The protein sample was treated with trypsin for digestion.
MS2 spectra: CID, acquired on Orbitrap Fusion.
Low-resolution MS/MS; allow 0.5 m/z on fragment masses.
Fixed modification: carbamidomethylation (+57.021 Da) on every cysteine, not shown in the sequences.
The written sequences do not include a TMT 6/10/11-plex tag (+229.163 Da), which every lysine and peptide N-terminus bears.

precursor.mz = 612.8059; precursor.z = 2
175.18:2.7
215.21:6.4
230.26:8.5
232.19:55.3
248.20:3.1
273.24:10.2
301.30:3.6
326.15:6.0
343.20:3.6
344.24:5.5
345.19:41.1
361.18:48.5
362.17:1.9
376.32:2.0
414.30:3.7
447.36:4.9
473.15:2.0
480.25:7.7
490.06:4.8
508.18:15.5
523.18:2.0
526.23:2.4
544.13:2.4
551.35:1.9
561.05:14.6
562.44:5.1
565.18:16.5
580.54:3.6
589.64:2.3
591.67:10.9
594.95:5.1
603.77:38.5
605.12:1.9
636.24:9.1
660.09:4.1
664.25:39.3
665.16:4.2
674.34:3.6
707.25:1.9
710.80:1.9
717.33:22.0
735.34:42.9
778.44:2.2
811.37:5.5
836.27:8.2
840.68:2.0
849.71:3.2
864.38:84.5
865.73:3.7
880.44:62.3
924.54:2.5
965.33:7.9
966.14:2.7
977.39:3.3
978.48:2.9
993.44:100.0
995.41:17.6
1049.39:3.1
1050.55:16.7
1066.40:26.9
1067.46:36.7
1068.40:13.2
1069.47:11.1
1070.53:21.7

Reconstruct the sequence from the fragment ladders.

The precursor's neutral mass is 1223.597 Da, given m/z 612.8059 and charge 2+.

Start at 19.018 (water plus a proton) and follow the y series from the C-terminus:
y1 175.18: +156.16 = R
y2 232.19: +57.01 = G
y3 361.18: +128.99 = E
y5 561.05: +199.87 = possibly A + E, or L/I + S, or T + V
y 717.33: +156.28 = possibly R, or G + V
y 880.44: +163.11 = Y
MH+ - last y ion: 344.16 = D with the terminal +229.16

Starting from a proton (1.007), the b series reads from the N-terminus:
b1 345.19: +344.18 = D with the terminal +229.16
b2 508.18: +162.99 = Y
b3 565.18: +57.00 = G
b4 664.25: +99.07 = V
b5 735.34: +71.09 = A
b6 864.38: +129.04 = E
b7 993.44: +129.06 = E
b8 1050.55: +57.11 = G
Subtract the last b ion from the whole peptide (MH+, less water): 156.04 = R

Peptide match DYGVAEEGR; calc. mass 1223.599 Da.

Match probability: 0.99
Fragment annotation: y1 175.18 | y2-NH3 215.21 | y2 232.19 | y3-H2O 343.20 | y3-NH3 344.24 | b1 345.19 | y3 361.18 | y3+i 362.17 | y4-NH3 473.15 | a2 480.25 | b2 508.18 | y5-NH3 544.13 | y5 561.05 | b3 565.18 | p-H2O(2+) 603.77 | a4 636.24 | b4 664.25 | b4+i 665.16 | y7 717.33 | b5 735.34 | b6 864.38 | y8 880.44 | b7 993.44 | b8 1050.55